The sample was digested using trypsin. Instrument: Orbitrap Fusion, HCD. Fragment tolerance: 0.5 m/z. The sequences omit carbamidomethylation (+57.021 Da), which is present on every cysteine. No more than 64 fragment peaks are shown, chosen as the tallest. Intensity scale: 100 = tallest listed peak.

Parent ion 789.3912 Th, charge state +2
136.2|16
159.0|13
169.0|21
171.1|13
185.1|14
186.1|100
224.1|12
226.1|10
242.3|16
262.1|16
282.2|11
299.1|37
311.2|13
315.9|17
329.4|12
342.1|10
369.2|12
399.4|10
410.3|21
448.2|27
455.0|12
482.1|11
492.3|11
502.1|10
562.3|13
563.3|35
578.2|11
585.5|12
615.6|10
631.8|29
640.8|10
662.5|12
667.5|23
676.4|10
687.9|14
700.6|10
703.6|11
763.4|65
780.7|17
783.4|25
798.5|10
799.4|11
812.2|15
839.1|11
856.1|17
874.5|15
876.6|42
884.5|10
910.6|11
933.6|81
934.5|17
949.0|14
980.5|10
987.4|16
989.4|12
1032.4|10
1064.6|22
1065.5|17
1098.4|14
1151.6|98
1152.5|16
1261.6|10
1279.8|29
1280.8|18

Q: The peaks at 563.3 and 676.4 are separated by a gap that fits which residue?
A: Gap of 113.1 observed, consistent with residue mass 113.1 for leucine or isoleucine (L/I).

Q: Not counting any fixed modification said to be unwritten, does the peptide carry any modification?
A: The answer is no.

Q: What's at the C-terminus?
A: Arginine, written R.

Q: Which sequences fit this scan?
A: GQLQSMGLSLDWSR (0.99)

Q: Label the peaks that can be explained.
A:
immonium W 159.0
b2-NH3 169.0
b2 186.1
y2 262.1
b3-NH3 282.2
b3 299.1
b4-NH3 410.3
y3 448.2
y4 563.3
y5 676.4
y6 763.4
prec-H2O 2+ 780.7
y7 876.6
b9-H2O 884.5
y8 933.6
y8 isotope 934.5
y9 1064.6
y9 isotope 1065.5
y10 1151.6
y10 isotope 1152.5
y11-H2O 1261.6
y11 1279.8
y11 isotope 1280.8

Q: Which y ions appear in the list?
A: y2, y3, y4, y5, y6, y7, y8, y9, y10 and y11.

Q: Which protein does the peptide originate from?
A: Leucine--tRNA ligase (leuS, A0A2N9AUK5), residues 124 to 137.